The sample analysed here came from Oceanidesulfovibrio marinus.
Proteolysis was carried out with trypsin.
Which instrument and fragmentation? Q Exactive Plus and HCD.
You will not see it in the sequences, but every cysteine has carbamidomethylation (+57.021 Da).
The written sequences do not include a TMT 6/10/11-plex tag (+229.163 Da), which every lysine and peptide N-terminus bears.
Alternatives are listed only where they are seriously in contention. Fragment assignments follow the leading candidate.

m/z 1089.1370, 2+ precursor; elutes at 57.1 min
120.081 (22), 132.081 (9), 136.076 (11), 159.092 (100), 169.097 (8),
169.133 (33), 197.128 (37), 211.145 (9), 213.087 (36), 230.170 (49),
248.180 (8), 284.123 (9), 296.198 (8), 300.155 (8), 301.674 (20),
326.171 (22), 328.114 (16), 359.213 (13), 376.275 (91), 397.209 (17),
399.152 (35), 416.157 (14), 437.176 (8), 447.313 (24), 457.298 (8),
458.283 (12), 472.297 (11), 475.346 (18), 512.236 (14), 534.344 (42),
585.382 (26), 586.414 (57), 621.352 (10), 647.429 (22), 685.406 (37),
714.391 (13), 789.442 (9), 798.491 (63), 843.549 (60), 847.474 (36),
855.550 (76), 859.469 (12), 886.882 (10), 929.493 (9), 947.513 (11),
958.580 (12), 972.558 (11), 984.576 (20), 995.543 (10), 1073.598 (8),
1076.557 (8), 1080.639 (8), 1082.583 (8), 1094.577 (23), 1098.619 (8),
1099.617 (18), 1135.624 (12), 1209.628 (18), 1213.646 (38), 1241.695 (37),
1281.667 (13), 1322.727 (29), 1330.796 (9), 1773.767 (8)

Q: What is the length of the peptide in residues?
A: 15 residues.

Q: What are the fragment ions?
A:
y1 +K: 376.28
y3 +PL: 586.41
y6 +PTA: 855.55
y10: 1330.80
b1 +E: 359.21
b2 +L: 472.30
b3 +L: 585.38
b5 +FD: 847.47
b8 +FSQ: 1209.63
b9 +L: 1322.73
immonium F: 120.08
intact tag: 230.17

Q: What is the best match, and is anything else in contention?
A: ELLFDFSQLPTAPLK
Confidence: 99%